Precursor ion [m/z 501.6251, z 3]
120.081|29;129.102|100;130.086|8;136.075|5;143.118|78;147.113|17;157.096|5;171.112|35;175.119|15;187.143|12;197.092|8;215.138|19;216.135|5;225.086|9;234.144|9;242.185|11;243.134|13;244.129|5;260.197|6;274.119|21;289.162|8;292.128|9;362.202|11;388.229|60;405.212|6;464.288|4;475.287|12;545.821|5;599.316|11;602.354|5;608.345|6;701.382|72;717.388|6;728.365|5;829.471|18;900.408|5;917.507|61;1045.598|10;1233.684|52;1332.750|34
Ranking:
1. GLVGSFLKPEIGASK, probability 99%
Modifications: none
Elemental formula: C69H115N17O20
Matched intensity: 71%
Bonds covered: 8 of 14
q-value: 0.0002
Protein's organism: Flavobacterium johnsoniae
Precursor neutral mass: 1501.853 Da
Residues the ladder does not order: G1-L2, G4-L7, P9-E10, G12-A13
Ion assignments:
m/z 120.081: imm. F
m/z 129.102: y_1-H2O
m/z 130.086: y_1-NH3
m/z 143.118: a_2
m/z 147.113: y_1
m/z 157.096: int(VG)
m/z 171.112: b_2
m/z 215.138: int(EI-CO)
m/z 216.135: y_2-H2O
m/z 234.144: y_2
m/z 242.185: a_3
m/z 243.134: int(EI)
m/z 244.129: int(VGS)
m/z 274.119: int(GSF-H2O)
m/z 292.128: int(GSF)
m/z 362.202: y_4
m/z 405.212: int(GSFL)
m/z 475.287: y_5
m/z 608.345: y_12-H2O++
m/z 701.382: y_7
m/z 829.471: y_8
m/z 1233.684: y_12
m/z 1332.750: y_13

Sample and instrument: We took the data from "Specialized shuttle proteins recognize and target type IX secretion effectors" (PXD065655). The sample was taken from Flavobacterium johnsoniae. Recorded for this sample: strain: CJ1827 (streptomycin-resistant derivative of ATCC 17061); material: cell lysate; medium: Casitone Yeast Extract (CYE); extract: anti-GFP co-immunoprecipitation after DSSO cross-linking. Digested with trypsin. These spectra were measured on Q Exactive Plus. Note that fragments of known charge are reported as if singly charged.